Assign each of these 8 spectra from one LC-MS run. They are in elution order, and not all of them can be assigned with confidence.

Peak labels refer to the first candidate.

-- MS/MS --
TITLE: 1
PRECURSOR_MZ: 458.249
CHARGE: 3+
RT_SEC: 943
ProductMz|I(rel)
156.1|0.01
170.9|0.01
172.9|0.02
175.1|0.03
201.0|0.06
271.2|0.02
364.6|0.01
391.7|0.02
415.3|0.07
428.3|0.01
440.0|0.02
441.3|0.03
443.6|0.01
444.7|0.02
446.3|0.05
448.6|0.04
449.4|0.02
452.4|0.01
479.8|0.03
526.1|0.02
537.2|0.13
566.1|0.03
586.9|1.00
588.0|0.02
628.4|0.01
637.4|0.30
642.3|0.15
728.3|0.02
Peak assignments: y7 (728.3), y9^2+ +ET (479.8), y10^2+ +D (537.2), y11^2+ +V (586.9), y12^2+ +T (637.4), a2 (172.9)
Ranking:
#1 VTVDETPDKIGAK (0.90)
PTMs: none
Cleavages seen: 5 of 12

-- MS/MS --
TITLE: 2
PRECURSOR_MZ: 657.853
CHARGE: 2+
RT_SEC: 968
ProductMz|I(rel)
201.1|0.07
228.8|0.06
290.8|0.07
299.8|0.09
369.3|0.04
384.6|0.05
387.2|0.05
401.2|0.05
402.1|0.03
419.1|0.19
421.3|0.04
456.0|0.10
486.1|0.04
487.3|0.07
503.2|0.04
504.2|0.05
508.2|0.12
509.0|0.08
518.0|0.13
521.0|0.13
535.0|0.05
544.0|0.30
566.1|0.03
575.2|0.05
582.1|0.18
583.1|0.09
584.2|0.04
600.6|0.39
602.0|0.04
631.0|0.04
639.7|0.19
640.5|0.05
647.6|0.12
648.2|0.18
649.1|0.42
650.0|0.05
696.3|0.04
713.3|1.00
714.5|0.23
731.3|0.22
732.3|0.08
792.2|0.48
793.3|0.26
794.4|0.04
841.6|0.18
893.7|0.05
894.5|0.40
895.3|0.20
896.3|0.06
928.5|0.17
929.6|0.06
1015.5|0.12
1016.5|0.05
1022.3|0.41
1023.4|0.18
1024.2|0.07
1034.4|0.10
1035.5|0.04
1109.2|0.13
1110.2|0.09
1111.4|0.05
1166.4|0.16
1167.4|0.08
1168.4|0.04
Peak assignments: y4 (487.3), y6 +PE (713.3), y7 +K (841.6), y7^2+ (421.3), y8 +S (928.5), y9 +S (1015.5), y9^2+ (508.2), y10^2+ +A (544.0), y11^2+ +L (600.6), b4 (387.2), y6-NH3 (696.3), b4-H2O (369.3), a2 (201.1), b5-H2O or y8-H2O^2+ (456.0), p-H2O^2+ (649.1), y6 13C (714.5), y8 13C (929.6), y9 13C (1016.5)
Ranking:
#1 DLASSKPELQAR (0.99)
PTMs: none
Cleavages seen: 7 of 11

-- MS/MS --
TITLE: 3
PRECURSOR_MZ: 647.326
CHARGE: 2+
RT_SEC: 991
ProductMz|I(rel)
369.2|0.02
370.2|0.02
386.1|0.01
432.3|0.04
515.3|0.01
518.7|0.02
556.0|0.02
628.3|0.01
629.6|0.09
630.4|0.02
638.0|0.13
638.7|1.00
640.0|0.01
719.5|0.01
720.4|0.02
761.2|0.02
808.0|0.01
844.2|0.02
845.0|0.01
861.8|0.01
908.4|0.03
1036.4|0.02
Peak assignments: y3 +KER (432.3), y6 +LTD (761.2), y7 +F (908.4), p-H2O^2+ (638.7)
Ranking:
#1 QEQFLTDKER (0.90)
PTMs: none
Cleavages seen: 3 of 9

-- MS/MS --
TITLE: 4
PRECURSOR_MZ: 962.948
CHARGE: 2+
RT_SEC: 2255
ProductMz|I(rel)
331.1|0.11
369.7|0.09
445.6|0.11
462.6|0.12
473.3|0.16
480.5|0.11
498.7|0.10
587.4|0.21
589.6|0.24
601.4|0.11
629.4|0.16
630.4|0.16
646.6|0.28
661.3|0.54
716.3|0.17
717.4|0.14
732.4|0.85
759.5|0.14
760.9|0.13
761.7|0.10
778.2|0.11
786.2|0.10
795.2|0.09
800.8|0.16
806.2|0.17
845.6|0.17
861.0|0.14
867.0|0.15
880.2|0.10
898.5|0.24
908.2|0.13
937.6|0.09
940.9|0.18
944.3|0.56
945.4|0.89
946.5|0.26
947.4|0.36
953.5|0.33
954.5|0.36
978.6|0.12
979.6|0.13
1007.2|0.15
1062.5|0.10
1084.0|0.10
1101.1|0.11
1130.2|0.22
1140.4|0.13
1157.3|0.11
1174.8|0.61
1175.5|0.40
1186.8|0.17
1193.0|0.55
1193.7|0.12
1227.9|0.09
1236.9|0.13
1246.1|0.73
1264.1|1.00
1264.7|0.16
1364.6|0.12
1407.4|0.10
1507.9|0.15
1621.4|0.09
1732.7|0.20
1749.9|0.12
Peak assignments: y5 (661.3), y6 +A (732.4), y7 +L (845.6), y8 +T (946.5), b7 (795.2), b9 +LA (979.6), b11 +TL (1193.7), b12 +A (1264.7), y15-H2O^2+ (861.0), b10-H2O (1062.5), p-H2O^2+ (953.5)
Ranking:
#1 GETM[Oxidation]SLC[Carbamidomethyl]LATLAPMEER (0.90)
PTMs: oxidation on M4 and carbamidomethylation on C7
Cleavages seen: 5 of 16

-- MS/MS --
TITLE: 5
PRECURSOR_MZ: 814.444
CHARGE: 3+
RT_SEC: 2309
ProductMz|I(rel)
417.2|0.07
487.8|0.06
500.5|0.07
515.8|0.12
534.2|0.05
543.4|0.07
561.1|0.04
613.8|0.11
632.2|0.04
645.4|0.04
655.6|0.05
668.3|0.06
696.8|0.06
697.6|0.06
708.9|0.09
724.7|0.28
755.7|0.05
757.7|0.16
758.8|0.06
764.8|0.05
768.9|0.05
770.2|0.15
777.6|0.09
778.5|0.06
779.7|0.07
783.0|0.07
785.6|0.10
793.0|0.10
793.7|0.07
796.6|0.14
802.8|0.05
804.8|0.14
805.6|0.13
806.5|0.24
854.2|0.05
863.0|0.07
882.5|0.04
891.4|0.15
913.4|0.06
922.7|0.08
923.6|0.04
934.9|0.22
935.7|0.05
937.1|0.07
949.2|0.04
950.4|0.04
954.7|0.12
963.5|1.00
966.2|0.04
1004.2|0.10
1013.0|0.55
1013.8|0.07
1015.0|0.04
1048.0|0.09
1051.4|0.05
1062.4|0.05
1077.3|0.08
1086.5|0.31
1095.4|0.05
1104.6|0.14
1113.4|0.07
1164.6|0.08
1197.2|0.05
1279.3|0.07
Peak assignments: y11^2+ (613.8), y16^2+ (806.5), y17^2+ +I (863.0), y18^2+ +G (891.4), y19^2+ +S (934.9), y20^2+ +G (963.5), y21^2+ +V (1013.0), y22^2+ +M[Oxidation] (1086.5), y22^3+ (724.7), y24^2+ +GV (1164.6), b4 (417.2), b22^2+ (1048.0), b23^2+ +L (1104.6), y5-H2O (543.4), y20-H2O^2+ (954.7), y21-H2O^2+ (1004.2)
Ranking:
#1 IGVM[Oxidation]VGSGIGGLGTLESQHATLLSK (0.99)
PTMs: oxidation on M4
Cleavages seen: 11 of 24

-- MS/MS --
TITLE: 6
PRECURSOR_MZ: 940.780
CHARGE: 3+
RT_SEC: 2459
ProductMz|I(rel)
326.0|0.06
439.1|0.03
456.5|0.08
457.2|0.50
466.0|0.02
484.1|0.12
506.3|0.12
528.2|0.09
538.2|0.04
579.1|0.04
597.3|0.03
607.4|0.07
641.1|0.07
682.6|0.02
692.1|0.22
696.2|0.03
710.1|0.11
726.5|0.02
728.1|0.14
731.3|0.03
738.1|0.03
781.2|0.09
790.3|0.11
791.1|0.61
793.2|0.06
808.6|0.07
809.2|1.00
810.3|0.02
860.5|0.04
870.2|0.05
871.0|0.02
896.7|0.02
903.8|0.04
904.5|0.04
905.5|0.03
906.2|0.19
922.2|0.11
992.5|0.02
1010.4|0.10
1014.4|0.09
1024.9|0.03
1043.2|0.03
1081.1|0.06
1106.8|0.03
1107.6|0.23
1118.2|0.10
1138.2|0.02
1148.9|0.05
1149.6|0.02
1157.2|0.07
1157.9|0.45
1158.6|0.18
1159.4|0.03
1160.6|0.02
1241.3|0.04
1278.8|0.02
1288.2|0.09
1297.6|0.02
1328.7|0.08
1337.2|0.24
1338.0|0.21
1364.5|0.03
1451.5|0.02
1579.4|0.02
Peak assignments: y4 (506.3), y5 +T (607.4), y9 (1010.4), b6 (731.3), b12^2+ (726.5), b14^2+ +GA (790.3), b16^2+ +C[Carbamidomethyl]A (906.2), b18^2+ +GC[Carbamidomethyl] (1014.4), b19^2+ +G (1043.2), b20^2+ +E (1107.6), b21^2+ +T (1157.9), b23^2+ +PY (1288.2), b24^2+ +V (1338.0), y9-H2O (992.5), b24-H2O^2+ (1328.7), y21-H2O^3+ or b14-H2O^2+ (781.2)
Ranking:
#1 SM[Oxidation]QVLRPLFEFSGAC[Carbamidomethyl]AGC[Carbamidomethyl]GETPYVK (0.99)
PTMs: oxidation on M2, carbamidomethylation on C15 and carbamidomethylation on C18
Cleavages seen: 10 of 24

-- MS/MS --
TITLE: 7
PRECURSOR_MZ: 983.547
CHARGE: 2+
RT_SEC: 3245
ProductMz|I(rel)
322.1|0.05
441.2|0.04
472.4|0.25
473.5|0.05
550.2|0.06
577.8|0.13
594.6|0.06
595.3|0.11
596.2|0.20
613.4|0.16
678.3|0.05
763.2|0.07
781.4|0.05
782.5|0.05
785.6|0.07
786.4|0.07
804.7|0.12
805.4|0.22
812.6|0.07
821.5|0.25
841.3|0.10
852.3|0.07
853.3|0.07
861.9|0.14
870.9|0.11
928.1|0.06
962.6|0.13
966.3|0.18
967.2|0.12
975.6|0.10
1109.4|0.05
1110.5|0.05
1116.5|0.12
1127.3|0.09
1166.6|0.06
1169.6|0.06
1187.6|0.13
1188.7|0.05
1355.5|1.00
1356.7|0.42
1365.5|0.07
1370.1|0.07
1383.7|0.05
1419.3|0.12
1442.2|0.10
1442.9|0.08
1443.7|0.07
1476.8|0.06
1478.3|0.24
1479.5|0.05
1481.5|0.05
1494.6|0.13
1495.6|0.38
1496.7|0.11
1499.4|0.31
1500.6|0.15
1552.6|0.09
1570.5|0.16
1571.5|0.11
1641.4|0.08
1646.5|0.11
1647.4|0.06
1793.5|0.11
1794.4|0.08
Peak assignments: y4 (472.4), y7 +EAL (785.6), y16^2+ (804.7), b15 (1494.6), b8-NH3 (781.4), b15-H2O (1476.8), y4 13C (473.5)
Ranking:
#1 MNLPAASLNGLVEALPSLR (0.60)

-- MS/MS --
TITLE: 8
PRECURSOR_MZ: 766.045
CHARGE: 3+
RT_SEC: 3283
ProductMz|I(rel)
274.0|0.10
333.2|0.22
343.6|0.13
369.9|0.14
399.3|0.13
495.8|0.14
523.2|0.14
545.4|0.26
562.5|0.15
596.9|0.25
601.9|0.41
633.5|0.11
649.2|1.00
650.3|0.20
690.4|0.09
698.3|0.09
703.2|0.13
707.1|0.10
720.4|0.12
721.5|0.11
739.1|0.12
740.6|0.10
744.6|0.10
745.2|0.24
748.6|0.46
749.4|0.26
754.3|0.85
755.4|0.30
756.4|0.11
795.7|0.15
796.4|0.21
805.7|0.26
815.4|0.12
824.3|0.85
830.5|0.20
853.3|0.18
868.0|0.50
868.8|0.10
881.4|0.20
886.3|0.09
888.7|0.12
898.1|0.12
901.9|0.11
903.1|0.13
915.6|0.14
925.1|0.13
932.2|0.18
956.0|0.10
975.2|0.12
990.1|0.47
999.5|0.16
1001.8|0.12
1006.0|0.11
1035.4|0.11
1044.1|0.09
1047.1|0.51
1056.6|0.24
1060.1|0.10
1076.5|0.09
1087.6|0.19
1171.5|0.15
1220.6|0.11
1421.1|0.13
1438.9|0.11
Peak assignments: y3 +GTR (333.2), y5 +ND (562.5), y10 (1076.5), y16^2+ (898.1), y17^2+ +D (956.0), b7 (796.4), b11 (1220.6), b16^2+ (868.0), b17^2+ +N (925.1), y18-H2O^2+ (990.1), y19-H2O^2+ (1047.1), b11-H2O^2+ (601.9), y6 or b6 (649.2), y15^2+ or b15^2+ (824.3)
Ranking:
#1 NANSDFFPITISNILSNDGTR (0.90)
PTMs: none
Cleavages seen: 7 of 20

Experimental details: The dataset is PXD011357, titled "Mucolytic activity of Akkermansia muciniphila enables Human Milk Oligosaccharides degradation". This one is from Akkermansia muciniphila ATCC BAA-835. Conditions of this sample: strain: Muc T (ATCC BAA-835); material: cells; genotype: wild type; medium: basal medium with 0.5% purified mucin; time: 15 h. Protease used: trypsin. These are CID spectra acquired on LTQ Orbitrap. Low-resolution MS/MS; allow 0.5 m/z on fragment masses.